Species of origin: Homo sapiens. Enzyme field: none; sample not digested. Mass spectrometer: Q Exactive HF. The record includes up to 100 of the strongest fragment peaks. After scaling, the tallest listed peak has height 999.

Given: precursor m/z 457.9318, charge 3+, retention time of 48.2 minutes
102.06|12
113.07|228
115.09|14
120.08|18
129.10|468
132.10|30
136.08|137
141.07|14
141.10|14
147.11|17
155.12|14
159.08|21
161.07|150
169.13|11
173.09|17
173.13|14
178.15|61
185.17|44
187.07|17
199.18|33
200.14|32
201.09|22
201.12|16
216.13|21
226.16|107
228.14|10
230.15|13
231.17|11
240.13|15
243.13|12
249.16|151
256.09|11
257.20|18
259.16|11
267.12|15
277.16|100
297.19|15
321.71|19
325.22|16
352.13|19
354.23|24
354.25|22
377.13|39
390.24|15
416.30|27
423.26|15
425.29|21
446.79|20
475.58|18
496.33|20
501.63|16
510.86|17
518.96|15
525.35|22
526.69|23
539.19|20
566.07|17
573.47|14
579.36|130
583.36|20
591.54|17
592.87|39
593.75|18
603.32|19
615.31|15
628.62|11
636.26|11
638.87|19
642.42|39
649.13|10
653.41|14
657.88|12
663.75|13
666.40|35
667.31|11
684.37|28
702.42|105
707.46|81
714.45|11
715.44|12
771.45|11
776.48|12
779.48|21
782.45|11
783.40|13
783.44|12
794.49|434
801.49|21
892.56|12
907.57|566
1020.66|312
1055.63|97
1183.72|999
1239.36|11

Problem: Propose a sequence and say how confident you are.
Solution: GMYLISKYIRK (0.99)

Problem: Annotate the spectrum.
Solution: 147.11 (y1) | 416.30 (y3) | 579.36 (y4) | 707.46 (y5) | 354.23 (y5^2) | 794.49 (y6) | 907.57 (y7) | 1020.66 (y8) | 1183.72 (y9) | 657.88 (y10^2) | 352.13 (b3) | 129.10 (y1-H2O) | 200.14 (y3-NH3^2) | 776.48 (y6-H2O) | 583.36 (y9-H2O^2) | 161.07 (a2) | 173.13 (internal IS-CO) | 201.12 (internal IS) | 216.13 (internal SK) | 249.16 (internal YL-CO) | 277.16 (internal YL) | 390.24 (internal YLI) | 136.08 (imm. Y)

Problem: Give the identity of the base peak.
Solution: m/z: 1183.72 | Ion: y9 | Description: the last 9 residues (YLISKYIRK), charge 1+